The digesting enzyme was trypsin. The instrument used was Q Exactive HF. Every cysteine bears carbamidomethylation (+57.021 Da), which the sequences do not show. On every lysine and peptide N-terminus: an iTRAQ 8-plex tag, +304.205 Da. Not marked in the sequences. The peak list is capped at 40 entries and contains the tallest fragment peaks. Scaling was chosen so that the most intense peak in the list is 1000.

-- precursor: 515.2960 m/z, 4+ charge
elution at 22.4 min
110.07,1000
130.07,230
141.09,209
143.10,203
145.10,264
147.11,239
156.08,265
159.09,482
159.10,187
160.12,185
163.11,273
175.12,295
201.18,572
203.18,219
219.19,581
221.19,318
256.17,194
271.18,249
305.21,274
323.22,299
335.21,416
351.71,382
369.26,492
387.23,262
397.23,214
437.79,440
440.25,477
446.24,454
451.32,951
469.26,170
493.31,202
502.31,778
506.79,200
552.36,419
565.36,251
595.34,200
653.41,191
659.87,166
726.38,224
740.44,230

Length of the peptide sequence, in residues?
Number of residues: 9.

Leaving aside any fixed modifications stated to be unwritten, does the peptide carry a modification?
Negative.

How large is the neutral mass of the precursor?
2057.155 Da, calculated as (m/z − 1.00728) × 4.

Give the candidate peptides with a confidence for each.
KHEWESTTK (confidence 99%)

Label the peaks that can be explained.
110.07,imm H
451.32,y1
502.31,b3^2+
369.26,b1^2+
159.09,imm W
440.25,b5^3+
437.79,b2^2+
552.36,y2
335.21,b3^3+
305.21,cleaved tag
740.44,y4
397.23,b4^3+
493.31,b3-H2O^2+
595.34,b4^2+
653.41,y3
469.26,b6^3+
659.87,b5^2+

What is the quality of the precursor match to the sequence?
Calculated m/z 515.2991 implies an error of -6.1 ppm.